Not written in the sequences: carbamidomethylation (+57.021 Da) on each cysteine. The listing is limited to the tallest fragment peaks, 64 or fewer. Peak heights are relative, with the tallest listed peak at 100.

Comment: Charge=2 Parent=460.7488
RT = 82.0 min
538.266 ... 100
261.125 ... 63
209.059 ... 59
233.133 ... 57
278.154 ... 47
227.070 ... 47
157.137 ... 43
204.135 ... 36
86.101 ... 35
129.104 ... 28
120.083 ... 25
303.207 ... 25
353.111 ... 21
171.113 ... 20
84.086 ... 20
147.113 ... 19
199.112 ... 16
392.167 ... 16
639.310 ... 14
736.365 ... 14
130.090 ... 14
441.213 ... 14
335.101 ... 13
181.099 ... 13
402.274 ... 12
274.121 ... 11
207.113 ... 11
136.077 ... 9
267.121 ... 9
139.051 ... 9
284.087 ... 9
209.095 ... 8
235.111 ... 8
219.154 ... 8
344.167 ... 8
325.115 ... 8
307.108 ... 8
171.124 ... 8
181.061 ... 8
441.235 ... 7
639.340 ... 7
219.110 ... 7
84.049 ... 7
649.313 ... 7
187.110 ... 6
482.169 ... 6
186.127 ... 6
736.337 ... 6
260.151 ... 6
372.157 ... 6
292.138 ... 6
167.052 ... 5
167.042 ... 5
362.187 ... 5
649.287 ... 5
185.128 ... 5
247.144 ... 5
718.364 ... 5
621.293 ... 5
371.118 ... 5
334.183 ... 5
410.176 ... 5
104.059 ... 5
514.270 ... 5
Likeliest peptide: AIPTPYMK
Probability correct: 0.99
Other contenders: none in contention
Modified residues: none | Formula: C43H69N9O11S | Matched intensity: 29% | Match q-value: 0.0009 | Observed mass: 919.483 Da
Assignments: 147.113 y1, 278.154 y2, 441.213 y3, 538.266 y4, 639.310 y5, 736.365 y6, 185.128 b2, 261.125 y2-NH3, 621.293 y5-H2O, 718.364 y6-H2O, 136.077 imm(Y)

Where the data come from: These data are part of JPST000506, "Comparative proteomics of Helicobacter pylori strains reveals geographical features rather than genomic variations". Recorded for this sample: organism: Helicobacter pylori. Proteolysis: trypsin.